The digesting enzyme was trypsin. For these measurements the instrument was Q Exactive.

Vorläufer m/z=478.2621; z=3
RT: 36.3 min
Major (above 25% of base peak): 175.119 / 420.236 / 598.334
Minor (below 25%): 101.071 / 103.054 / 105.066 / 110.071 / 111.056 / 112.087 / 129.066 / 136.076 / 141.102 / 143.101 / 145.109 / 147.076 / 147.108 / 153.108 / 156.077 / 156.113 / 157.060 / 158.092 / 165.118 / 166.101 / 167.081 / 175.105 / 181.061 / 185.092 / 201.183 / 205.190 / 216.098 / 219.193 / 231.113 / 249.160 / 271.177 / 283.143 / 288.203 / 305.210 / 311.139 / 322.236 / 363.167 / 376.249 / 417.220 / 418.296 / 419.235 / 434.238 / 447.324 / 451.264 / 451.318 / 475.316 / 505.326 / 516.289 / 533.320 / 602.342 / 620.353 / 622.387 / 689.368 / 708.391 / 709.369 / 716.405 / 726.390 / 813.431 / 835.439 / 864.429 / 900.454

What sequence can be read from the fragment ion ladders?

The uncharged mass of the precursor at m/z 478.2621 (3+) is 1431.764 Da.

y ladder as read from the C-terminus, with water plus a proton (19.018) as the base:
y1 175.119: +156.101 = R
y2 288.203: +113.084 = L/I
y3 451.264: +163.061 = Y
y4 598.334: +147.070 = F
y5 726.390: +128.056 = Q
y6 813.431: +87.041 = S
y7 900.454: +87.023 = S
Subtracting the last y ion from MH+: 532.32 = maybe D + L/I, or E + V, or M + P, after taking off the terminal +304.21; order not shown

We read the b series from the N-terminus, starting from a proton (1.007):
b1 420.236: +419.229 = D with the terminal +304.21
b2 533.320: +113.084 = L/I
b3 620.353: +87.033 = S
b5 835.439: +215.086 = maybe N + T, or Q + S; order not shown

The match is the peptide [iTRAQ8plex]-DLSSQFYLR. Its calculated mass is 1431.766 Da. Telling L from I takes more than these masses.

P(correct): 0.99
Fragment matches:
y1: 175.119
y2: 288.203
y3: 451.264
y4: 598.334
y5: 726.390
y6: 813.431
y7: 900.454
b1: 420.236
b2: 533.320
b3: 620.353
b5: 835.439
y1-17: 158.092
y2-17: 271.177
y3-17: 434.238
y5-17: 709.369
b3-18: 602.342
b4-18: 689.368
a2: 505.326
SQ internal: 216.098
FY-28 internal: 283.143
FY internal: 311.139
SQF internal: 363.167
Imm-Q: 101.071
Imm-R-17: 112.087
Imm-Y: 136.076
cleaved tag: 305.210